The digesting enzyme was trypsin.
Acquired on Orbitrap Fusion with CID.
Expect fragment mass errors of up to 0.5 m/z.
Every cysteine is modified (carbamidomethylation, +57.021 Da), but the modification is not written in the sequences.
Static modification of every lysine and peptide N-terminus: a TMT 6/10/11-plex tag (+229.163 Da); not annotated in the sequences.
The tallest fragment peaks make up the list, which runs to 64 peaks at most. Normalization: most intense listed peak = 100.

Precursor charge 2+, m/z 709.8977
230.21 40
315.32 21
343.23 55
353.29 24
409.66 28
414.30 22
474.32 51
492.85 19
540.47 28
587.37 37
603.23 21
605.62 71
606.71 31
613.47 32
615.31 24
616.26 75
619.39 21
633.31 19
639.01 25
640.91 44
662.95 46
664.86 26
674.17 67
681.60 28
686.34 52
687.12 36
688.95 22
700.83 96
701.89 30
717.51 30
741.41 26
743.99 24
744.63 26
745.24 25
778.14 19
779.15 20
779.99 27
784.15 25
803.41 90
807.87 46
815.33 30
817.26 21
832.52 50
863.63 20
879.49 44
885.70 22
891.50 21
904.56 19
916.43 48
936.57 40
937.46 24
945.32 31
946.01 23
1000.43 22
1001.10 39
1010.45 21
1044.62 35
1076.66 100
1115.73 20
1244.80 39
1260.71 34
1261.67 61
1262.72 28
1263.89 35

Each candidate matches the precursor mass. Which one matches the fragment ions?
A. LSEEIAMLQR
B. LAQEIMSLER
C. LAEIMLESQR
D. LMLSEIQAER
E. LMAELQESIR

Choice D, LMLSEIQAER. The b and y ion matches total 3 for A, 6 for B, 4 for C, 14 for D and 8 for E.

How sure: 99%
What each peak is: 315.32 (a1), 343.23 (b1), 474.32 (b2), 587.37 (b3), 616.26 (y5), 674.17 (b4), 700.83 (precursor-H2O(2+)), 745.24 (y6), 803.41 (b5), 832.52 (y7), 916.43 (b6), 945.32 (y8), 1044.62 (b7), 1076.66 (y9), 1115.73 (b8), 1244.80 (b9)